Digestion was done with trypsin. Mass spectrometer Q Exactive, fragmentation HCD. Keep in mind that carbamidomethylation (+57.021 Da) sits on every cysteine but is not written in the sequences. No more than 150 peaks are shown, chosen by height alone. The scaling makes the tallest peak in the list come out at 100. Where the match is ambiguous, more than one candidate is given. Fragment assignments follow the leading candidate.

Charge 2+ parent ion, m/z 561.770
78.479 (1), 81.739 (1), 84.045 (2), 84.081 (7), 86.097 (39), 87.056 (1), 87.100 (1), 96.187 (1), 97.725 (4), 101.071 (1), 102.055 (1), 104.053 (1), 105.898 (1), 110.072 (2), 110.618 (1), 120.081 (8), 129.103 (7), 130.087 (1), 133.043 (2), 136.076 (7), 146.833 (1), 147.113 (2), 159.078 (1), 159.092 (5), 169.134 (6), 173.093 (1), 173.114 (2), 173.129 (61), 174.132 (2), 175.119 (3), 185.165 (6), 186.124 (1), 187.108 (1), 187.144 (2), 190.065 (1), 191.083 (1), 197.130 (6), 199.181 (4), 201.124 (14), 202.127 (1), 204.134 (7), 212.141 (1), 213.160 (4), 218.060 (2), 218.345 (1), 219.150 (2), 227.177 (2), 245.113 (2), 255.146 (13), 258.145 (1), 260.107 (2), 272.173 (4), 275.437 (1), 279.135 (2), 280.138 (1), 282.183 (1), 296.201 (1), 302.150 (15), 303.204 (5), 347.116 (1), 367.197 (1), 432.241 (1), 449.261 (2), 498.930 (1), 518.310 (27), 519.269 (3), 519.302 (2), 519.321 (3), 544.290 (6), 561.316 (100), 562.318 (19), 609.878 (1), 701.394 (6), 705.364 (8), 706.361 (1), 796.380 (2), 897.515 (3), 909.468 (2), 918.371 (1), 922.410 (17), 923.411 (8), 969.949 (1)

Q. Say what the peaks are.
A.
immonium E-H2O 84.045
immonium K-NH3 84.081
immonium L/I 86.097
immonium L/I M+1 87.100
immonium E 102.055
y1-H2O+ 129.103
y1-NH3+ 130.087
immonium C(cam) 133.043
y1+ 147.113
immonium W 159.092
a2+ 173.129
a2+ M+1 174.132
y2-H2O+ 186.124
y2-NH3+ 187.108
int GC-CO 190.065
b2+ 201.124
b2+ M+1 202.127
y2+ 204.134
int GC 218.060
b3+ 258.145
y3+ 303.204
int CW 347.116
y4+ 432.241
y6+ 705.364
y6+ M+1 706.361
y8+ 922.410
y8+ M+1 923.411

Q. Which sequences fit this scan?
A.
1) SLGCWSEVGK	near certain

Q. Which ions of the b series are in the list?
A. b2 and b3.

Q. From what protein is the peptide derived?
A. Metalloendopeptidase (NEMVEDRAFT_v1g109423, A7S8W2), residues 31 to 40.

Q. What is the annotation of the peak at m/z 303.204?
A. The annotation at m/z 303.204 is y3+, which stands for the last 3 residues (VGK), charge 1+.